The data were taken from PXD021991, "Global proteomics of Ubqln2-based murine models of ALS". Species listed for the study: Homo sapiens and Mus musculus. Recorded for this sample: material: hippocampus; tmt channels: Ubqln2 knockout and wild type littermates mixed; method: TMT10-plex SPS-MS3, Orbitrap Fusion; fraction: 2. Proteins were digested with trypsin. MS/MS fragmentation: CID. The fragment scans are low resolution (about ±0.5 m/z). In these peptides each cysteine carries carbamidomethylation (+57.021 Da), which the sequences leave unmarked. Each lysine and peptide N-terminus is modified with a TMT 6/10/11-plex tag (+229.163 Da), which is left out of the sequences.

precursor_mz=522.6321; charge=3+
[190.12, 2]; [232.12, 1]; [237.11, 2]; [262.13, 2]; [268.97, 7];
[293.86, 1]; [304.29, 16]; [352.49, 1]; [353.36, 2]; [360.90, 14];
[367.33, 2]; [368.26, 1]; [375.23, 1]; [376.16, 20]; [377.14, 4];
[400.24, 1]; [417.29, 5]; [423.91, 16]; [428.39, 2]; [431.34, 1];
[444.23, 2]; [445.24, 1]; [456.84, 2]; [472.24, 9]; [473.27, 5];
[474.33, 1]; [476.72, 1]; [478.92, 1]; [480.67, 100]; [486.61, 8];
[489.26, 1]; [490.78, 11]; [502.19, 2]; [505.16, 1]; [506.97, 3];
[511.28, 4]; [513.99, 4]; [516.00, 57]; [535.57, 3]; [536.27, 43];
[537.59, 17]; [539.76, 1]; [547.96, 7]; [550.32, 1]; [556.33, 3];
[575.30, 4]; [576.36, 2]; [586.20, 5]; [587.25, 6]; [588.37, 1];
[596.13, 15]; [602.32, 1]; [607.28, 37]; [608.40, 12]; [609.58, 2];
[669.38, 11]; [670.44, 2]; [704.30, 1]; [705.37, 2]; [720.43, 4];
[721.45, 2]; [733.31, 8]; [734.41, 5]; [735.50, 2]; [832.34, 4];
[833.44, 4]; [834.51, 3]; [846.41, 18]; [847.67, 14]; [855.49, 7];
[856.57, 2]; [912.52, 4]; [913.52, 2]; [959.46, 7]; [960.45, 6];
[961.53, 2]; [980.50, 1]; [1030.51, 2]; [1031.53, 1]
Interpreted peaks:
b7++	480.67
b8++	516.00
y2	536.27
y3	607.28
y1	376.16
b6	846.41
y3++	304.29
b6++	423.91
b9++	596.13
y4++	360.90
y3 13C	608.40
b5	733.31
b7	959.46
y5++	417.29
y1 13C	377.14
y5	833.44
y4	720.43
y5 13C	834.51
b8	1030.51
y4 13C	721.45
b8 13C	1031.53
Peptide: AVSDMLIACK
Confidence: firm
Modified residues: only the fixed ones
Theoretical neutral mass: 1564.8723 Da
Mass error: +1.4 ppm
Bonds covered: 5 of 9
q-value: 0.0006
Protein: Talin-2 (Tln2, Q71LX4)
Protein positions: 2123-2132
Protein's organism: Mus musculus
Precursor neutral mass: 1564.874 Da
Residues the ladder does not order: A1-M5